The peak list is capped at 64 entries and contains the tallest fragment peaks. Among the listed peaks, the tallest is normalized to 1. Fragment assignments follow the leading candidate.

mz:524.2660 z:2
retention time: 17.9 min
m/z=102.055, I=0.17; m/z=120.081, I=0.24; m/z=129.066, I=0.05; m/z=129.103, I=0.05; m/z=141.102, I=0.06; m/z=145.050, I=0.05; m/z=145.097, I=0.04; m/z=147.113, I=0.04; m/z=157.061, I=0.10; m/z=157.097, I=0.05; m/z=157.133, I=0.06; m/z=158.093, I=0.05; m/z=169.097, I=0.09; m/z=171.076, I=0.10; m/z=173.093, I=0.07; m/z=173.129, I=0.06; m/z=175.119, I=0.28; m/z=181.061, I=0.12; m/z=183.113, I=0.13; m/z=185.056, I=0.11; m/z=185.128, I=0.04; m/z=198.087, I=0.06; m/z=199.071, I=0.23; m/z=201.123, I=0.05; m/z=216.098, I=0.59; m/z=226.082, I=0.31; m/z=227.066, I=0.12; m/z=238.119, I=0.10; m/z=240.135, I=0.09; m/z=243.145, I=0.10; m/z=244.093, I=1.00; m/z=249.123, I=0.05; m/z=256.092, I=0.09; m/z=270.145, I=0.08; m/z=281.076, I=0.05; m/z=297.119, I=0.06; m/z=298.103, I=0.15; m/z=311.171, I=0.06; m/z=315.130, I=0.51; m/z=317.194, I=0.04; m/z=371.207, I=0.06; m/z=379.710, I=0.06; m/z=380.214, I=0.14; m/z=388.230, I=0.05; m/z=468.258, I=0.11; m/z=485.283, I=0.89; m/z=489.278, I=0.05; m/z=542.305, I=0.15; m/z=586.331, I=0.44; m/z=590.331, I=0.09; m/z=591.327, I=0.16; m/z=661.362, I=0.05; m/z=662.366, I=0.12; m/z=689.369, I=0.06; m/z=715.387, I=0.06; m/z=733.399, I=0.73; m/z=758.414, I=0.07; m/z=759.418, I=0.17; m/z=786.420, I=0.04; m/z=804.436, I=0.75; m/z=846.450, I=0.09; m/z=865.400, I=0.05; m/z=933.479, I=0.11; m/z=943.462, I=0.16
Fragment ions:
102.06,imm(E)
120.08,imm(F)
141.10,internal PA-CO
158.09,y1-NH3+
169.10,internal PA
175.12,y1+
216.10,a2+
226.08,b2-H2O+
227.07,b2-NH3+
240.14,internal PAA
243.15,y5++
244.09,b2+
249.12,internal FT
270.15,internal TPA
297.12,b3-H2O+
298.10,b3-NH3+
311.17,internal PAAA
315.13,b3+
317.19,y3+
371.21,y4-NH3+
388.23,y4+
468.26,y5-NH3+
485.28,y5+
586.33,y6+
715.39,y7-H2O+
733.40,y7+
786.42,y8-H2O+
804.44,y8+
933.48,y9+
Suggested sequence: NEAFTPAAAR, 99%
Formula: C45H70N14O15
Calculated mass: 1046.5145 Da
Precursor error: +2.8 ppm
Cleavages seen: 8 of 9
Species: Chlamydomonas reinhardtii
Neutral mass: 1046.517 Da

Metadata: Source species: Chlamydomonas reinhardtii. Recorded for this sample: strain: 21gr (CC-1690, mt+); genotype: wild type; material: cilia. Digest: trypsin. Run on Q Exactive HF, fragmented with HCD.